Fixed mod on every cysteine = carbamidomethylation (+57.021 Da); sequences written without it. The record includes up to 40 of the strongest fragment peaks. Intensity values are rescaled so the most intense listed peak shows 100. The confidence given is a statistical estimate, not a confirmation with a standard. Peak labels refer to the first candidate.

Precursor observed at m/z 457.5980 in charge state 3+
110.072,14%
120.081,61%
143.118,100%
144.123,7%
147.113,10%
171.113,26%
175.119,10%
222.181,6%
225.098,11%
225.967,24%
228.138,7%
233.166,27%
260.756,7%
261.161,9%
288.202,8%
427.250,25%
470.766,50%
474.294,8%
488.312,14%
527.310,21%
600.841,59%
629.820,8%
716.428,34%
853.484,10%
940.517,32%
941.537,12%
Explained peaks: y1 +R (175.12); y2 +L (288.20); y4 +SL (488.31); y6 +DL (716.43); y7 +H (853.48); y7^2+ (427.25); y8 +S (940.52); y8^2+ (470.77); y9^2+ +L (527.31); y10^2+ +F (600.84); b2 +AV (171.11); a2 (143.12); int SH (225.10); int FL-CO (233.17); int FL (261.16); immonium H (110.07); immonium F (120.08); a2 iso1 (144.12)
Peptide matches:
1. AVFLSHDLSLLR (99%)
PTMs: none | Elemental formula: C63H103N17O17 | Theoretical neutral mass: 1369.7718 Da | Backbone bonds with an ion: 8 of 11 | Measured neutral mass: 1369.772 Da

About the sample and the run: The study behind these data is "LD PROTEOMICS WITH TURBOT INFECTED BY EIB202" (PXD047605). Sample source (organism): Scophthalmus maximus. The sample: material: liver lipid droplets; time: 48 hours post-injection; treatment: PBS injection (control). Proteolysis: trypsin. The peptide ions were fragmented by HCD; the mass spectrometer was Q Exactive HF.